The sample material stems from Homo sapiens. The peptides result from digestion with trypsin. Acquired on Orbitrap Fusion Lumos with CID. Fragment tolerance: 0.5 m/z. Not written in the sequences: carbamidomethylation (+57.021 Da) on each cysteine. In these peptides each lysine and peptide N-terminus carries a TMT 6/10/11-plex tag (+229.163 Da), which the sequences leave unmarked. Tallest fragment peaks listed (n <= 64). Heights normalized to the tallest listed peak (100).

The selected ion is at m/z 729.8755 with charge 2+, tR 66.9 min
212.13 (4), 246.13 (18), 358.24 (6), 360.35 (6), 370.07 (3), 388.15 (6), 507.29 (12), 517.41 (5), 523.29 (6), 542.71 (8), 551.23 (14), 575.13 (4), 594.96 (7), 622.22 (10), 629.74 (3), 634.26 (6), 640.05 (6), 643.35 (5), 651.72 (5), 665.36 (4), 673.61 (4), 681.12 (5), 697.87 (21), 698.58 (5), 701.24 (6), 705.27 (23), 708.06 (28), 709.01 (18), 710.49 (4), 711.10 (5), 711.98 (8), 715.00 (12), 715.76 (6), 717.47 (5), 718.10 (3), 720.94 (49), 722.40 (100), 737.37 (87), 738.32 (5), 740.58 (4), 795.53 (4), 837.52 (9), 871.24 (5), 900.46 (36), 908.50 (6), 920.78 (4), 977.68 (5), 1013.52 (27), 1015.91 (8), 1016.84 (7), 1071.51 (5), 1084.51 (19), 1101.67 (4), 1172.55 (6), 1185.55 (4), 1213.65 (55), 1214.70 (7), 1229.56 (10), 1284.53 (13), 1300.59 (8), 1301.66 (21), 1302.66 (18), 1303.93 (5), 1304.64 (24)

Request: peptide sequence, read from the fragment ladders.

From precursor m/z 729.8755 and charge 2+, the neutral mass comes to 1457.736 Da.

y ions in order from the C-terminus, measured from water plus a proton (19.018):
y2 246.13: +227.11 = a gap (could be A + R, or L/I + N, or Q + V, in either order)
y? 722.40: +476.27 = unidentified residues
y? 837.52: +115.12 = D
y? 908.50: +70.98 = A
y? 1071.51: +163.01 = Y
y? 1172.55: +101.04 = T
Step from the final y ion to the whole peptide (MH+): 286.19 = G with the terminal +229.16

Starting from a proton (1.007), the b series reads from the N-terminus:
b2 388.15: +387.14 = a gap (could be A + S, or G + T, after taking off the terminal +229.16, in either order)
b3 551.23: +163.08 = Y
b4 622.22: +70.99 = A
b5 737.37: +115.15 = D
b6 900.46: +163.09 = Y
b7 1013.52: +113.06 = L/I
b8 1084.51: +70.99 = A
b9 1213.65: +129.14 = E
b10 1284.53: +70.88 = A
The gap from the last b ion to the whole peptide (MH+, less water) is 156.20, which corresponds to R

Match: GTYADYLAEAR, calculated mass 1457.735 Da. The mass differences alone cannot distinguish L from I.

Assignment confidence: 99%
What each peak is: 722.40 is y6; 737.37 is b5; 1213.65 is b9; 720.94 is precursor-H2O++; 900.46 is b6; 1013.52 is b7; 705.27 is y6-NH3; 1084.51 is b8; 246.13 is y2; 551.23 is b3; 1284.53 is b10; 622.22 is b4; 837.52 is y7; 1214.70 is b9 M+1; 908.50 is y8; 360.35 is a2; 1172.55 is y10; 523.29 is a3; 388.15 is b2; 358.24 is y3-NH3; 738.32 is b5 M+1; 1071.51 is y9; 1185.55 is a9